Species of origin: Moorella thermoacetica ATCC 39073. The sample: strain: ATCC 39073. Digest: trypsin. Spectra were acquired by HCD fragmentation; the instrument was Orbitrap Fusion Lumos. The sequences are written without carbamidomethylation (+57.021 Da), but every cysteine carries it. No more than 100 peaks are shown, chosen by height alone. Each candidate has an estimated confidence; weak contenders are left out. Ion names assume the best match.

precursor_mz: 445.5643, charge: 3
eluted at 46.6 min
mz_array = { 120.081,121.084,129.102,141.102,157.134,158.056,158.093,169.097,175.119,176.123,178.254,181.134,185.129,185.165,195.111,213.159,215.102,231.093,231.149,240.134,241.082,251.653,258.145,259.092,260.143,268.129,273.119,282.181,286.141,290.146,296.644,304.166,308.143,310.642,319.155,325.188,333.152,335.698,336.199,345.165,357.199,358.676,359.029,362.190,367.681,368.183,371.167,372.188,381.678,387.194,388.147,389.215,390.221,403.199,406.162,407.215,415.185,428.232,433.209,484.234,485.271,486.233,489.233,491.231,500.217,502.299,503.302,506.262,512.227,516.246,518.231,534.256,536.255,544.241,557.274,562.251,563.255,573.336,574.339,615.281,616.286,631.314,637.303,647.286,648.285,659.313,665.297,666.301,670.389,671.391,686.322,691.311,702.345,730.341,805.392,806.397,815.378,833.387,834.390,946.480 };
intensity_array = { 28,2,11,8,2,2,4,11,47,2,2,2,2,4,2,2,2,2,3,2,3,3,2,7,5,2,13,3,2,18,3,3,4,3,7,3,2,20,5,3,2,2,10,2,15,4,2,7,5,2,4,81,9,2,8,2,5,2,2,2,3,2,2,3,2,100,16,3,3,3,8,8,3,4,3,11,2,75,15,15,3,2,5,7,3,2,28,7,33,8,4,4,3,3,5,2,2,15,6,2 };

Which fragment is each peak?
y1 +R 175.119
y2 +D 290.146
y3 +V 389.215
y3^2 195.111
y4 +I 502.299
y4^2 251.653
y5 +A 573.336
y6 +P 670.389
y6^2 335.698
b2 +MK 260.143
b4 +EE 518.231
b5 +F 665.297
b5^2 333.152
b6^2 +P 381.678
b7 +A 833.387
b8 +I 946.480
y1-NH3 158.093
y2-NH3 273.119
y3-NH3 372.188
y4-NH3 485.271
b4-H2O 500.217
b5-H2O 647.286
b7-H2O 815.378
a5 637.303
a7 805.392
PA-CO internal 141.102
AI-CO internal 157.134
PA internal 169.097
AI internal 185.129
IV-CO internal 185.165
IV internal 213.159
VD internal 215.102
KE-H2O internal 240.134
EE-H2O internal 241.082
KE internal 258.145
EE internal 259.092
PAI internal 282.181
EEF internal 406.162
KEEF internal 534.256
immonium F 120.081
immonium F+i 121.084
y1+i 176.123
y6^2+i 336.199
y3+i 390.221
y4+i 503.302
y5+i 574.339
b5-H2O+i 648.285
b5+i 666.301
y6+i 671.391
a7+i 806.397
b7+i 834.390

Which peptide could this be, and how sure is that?
#1 MKEEFPAIVDR: firm